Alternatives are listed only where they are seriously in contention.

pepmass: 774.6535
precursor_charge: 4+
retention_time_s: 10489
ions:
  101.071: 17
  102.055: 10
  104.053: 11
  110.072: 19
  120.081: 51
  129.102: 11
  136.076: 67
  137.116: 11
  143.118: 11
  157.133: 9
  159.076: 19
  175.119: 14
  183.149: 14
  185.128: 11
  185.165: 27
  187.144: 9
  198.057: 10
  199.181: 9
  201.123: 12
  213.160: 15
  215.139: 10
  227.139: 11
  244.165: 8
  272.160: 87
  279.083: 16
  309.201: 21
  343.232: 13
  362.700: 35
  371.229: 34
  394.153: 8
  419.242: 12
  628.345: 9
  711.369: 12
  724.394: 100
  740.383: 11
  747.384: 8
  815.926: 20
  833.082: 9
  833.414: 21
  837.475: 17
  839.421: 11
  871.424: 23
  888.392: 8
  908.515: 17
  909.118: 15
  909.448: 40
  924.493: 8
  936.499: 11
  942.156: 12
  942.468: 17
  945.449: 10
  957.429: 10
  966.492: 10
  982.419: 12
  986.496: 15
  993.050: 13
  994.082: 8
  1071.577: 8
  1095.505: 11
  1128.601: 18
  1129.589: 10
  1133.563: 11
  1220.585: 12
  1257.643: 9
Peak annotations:
175.12 → y1+ +R
419.24 → y3+ +IM
724.39 → y6+ +PHA
362.70 → y6++
837.48 → y7+ +L
908.52 → y8+ +A
1071.58 → y9+ +Y
1128.60 → y10+ +G
1257.64 → y11+ +E
815.93 → y14++ +PIY
833.08 → y23+++
871.42 → y24+++ +D
909.12 → y25+++ +L
159.08 → b2+ +TG
272.16 → b3+ +I
371.23 → b4+ +V
244.17 → a3+
343.23 → a4+
157.13 → int AL-CO
185.13 → int AL
185.17 → int IV-CO
201.12 → int VT
213.16 → int IV
102.06 → Imm-E
104.05 → Imm-M
110.07 → Imm-H
136.08 → Imm-Y
833.41 → y23+++ 13C
909.45 → y25+++ 13C
Leading candidate: TGIVLDSGDGVTHNVPIYEGYALPHAIMR
ID confidence: secure
Intensity explained: 61%
Bonds covered: 14 of 28
Neutral mass: 3094.585 Da
Residues the ladder does not order: T1-G2, S7-V15, P16-Y18, P24-A26, I27-M28

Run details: The material is from Homo sapiens. Sample details: material: prostate tissue (FFPE radical prostatectomy); extract: whole cell protein extract, SAX fractionated; method: Super-SILAC spike-in reference, Q Exactive. Peptides were fragmented with HCD.